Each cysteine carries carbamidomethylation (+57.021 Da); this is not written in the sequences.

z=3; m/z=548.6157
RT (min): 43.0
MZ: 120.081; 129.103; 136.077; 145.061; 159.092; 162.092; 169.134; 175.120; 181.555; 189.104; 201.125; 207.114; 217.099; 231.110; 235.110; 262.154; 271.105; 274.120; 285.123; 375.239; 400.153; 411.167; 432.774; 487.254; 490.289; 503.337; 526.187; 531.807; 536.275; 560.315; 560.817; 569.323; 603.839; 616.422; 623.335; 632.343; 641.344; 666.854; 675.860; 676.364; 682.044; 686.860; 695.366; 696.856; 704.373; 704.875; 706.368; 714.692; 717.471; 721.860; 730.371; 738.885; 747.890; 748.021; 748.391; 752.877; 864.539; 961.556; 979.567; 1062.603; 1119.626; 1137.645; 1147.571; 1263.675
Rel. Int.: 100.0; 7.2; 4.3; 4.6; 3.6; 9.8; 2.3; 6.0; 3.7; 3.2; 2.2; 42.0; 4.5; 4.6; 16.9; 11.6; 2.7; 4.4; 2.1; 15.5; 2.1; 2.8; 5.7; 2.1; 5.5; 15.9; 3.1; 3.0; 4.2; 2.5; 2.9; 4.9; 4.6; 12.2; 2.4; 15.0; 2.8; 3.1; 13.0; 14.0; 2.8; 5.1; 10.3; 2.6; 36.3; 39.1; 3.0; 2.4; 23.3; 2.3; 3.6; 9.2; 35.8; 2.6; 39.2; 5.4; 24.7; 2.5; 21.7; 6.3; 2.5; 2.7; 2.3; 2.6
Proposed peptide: FSGSGAGTDFTLKISR
Posterior probability: 99%
Not ruled out: n/a
Modifications: none
Elemental formula: C72H114N20O24
Bond coverage: 10 of 15
Peak assignments: 120.08 is immonium F, 145.06 is internal-SG, 175.12 is y1, 201.13 is internal-IS, 207.11 is a2, 217.10 is b2-H2O, 235.11 is b2, 262.15 is y2, 274.12 is b3-H2O, 375.24 is y3, 432.77 is y7++, 490.29 is y8++, 503.34 is y4, 531.81 is y9-H2O++, 560.32 is y10-H2O++, 560.82 is y10-NH3++, 569.32 is y10++, 616.42 is y5, 717.47 is y6, 864.54 is y7, 961.56 is y8-H2O, 979.57 is y8, 1062.60 is y9-H2O, 1119.63 is y10-H2O, 1137.65 is y10

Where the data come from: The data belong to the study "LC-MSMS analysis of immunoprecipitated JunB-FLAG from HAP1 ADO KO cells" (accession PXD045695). Organism(s): Homo sapiens. Recorded for this sample: strain: HAP1; material: cells; genotype: ADO knockout, transfected with JUNB-FLAG plasmid; health: chronic myelogenous leukemia derived cell line; treatment: non-targeting control siRNA; dose: 25 nM siRNA; medium: IMDM; extract: JUNB-FLAG immunoprecipitation (Flag-Trap), Arg-C digest. Spectra were acquired by HCD fragmentation; the instrument was Orbitrap Eclipse.